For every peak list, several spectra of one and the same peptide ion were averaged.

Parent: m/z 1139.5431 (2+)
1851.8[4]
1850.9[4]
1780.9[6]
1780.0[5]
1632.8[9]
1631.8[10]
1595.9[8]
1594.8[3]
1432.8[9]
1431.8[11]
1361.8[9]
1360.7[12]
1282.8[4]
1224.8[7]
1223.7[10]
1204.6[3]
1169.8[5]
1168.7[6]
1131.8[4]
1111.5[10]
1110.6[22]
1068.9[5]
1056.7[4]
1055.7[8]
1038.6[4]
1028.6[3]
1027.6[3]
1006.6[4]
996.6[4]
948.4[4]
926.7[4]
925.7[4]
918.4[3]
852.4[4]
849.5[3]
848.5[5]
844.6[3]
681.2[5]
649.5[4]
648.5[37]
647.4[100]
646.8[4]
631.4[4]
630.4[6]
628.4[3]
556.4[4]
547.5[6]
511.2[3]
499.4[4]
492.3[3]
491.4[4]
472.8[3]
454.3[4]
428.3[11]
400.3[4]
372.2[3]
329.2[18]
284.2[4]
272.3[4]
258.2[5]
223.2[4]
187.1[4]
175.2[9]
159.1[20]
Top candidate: AAWVAGQYAHINFSDPNNFR (0.99)
Modified residues: none; Calculated mass: 2277.0715 Da
Fragment matches:
* 647.4 = y5
* 648.5 = y5 M+1
* 1110.6 = y9
* 159.1 = imm(W)
* 329.2 = b3
* 1360.7 = y11
* 1431.8 = y12
* 428.3 = b4
* 1111.5 = y9 M+1
* 1223.7 = y10
* 1631.8 = b15
* 175.2 = y1
* 1432.8 = y12 M+1
* 1632.8 = b15 M+1
* 1361.8 = y11 M+1
* 1055.7 = b10
* 1224.8 = y10 M+1
* 630.4 = y5-NH3
* 1780.9 = y15 M+1
* 1168.7 = b11
* 1780.0 = y15
* 499.4 = b5
* 1038.6 = b10-NH3
* 400.3 = a4
* 1282.8 = b12
* 1850.9 = y16
* 1851.8 = y16 M+1
* 556.4 = b6
* 996.6 = y8
* 1056.7 = b10 M+1
* 1594.8 = y13
* 1027.6 = a10
* 918.4 = b9

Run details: Species of origin: Zea mays. Which fragmentation method? HCD. Expect fragment mass errors of up to 0.5 m/z.